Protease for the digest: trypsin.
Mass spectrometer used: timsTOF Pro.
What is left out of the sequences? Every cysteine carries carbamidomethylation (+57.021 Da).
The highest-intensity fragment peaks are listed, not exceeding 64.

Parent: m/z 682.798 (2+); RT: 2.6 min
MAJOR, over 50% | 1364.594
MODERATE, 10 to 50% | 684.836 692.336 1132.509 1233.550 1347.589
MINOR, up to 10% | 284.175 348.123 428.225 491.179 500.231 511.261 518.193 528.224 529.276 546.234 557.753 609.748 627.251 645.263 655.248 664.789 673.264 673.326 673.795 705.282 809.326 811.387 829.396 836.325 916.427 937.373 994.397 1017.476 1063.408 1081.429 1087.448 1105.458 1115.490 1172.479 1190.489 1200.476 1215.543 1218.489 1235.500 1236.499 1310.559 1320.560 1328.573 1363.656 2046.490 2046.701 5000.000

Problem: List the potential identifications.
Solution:
* MTDTSHYTGSHK (0.99)

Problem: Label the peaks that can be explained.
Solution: 284.175 is y2; 428.225 is y4; 529.276 is y5; 692.336 is y6; 829.396 is y7; 916.427 is y8; 1017.476 is y9; 1132.509 is y10; 1233.550 is y11; 348.123 is b3; 673.264 is b6; 836.325 is b7; 937.373 is b8; 994.397 is b9; 1081.429 is b10; 1218.489 is b11; 609.748 is b11²⁺; 511.261 is y5-H2O; 811.387 is y7-H2O; 500.231 is y9-H2O²⁺; 1115.490 is y10-NH3; 557.753 is y10-H2O²⁺; 1215.543 is y11-H2O; 518.193 is b5-H2O; 655.248 is b6-H2O; 1063.408 is b10-H2O; 1200.476 is b11-H2O; 1190.489 is a11; 673.795 is parent-H2O²⁺; 1364.594 is parent

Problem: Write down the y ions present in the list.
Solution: y2, y4, y5, y6, y7, y8, y9, y10 and y11.

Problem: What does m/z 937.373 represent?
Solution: The m/z 937.373 peak is b8, meaning the first 8 residues (MTDTSHYT), charge 1+.